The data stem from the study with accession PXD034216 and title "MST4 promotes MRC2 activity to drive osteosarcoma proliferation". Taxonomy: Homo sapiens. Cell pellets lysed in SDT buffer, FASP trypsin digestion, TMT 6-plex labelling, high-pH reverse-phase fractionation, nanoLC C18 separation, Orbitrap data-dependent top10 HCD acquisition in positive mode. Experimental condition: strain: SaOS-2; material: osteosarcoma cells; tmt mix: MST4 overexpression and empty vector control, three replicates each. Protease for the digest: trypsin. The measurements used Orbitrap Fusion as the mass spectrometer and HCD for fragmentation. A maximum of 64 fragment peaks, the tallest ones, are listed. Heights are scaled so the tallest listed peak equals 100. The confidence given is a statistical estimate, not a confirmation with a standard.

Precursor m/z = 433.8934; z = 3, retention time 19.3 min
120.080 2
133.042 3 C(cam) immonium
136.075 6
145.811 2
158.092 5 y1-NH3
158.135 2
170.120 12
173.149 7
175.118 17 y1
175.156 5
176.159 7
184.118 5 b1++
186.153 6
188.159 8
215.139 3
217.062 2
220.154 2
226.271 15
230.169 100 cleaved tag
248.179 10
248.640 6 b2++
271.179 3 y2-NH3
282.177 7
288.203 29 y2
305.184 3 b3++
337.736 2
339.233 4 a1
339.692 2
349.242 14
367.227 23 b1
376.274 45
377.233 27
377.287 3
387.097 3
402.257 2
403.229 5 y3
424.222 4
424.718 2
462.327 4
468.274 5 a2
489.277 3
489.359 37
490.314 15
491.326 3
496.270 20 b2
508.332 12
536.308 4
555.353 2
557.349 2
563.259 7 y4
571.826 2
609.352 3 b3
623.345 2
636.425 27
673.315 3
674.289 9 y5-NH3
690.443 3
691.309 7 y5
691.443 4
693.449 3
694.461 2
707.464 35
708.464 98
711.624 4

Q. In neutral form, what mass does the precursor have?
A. 1298.658 Da, where the mass equals 3 times (m/z − 1.00728).

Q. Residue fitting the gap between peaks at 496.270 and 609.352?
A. Here the gap is 113.082, a match for leucine or isoleucine (L/I) with its residue mass of 113.084.

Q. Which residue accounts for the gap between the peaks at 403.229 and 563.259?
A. Subtraction gives 160.030, which matches the residue mass of cysteine (C) with carbamidomethylation (160.031).

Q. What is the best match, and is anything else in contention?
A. (+229.16)-HELQC(+57.02)DLR [99%]

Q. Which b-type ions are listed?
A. b1, b2 and b3.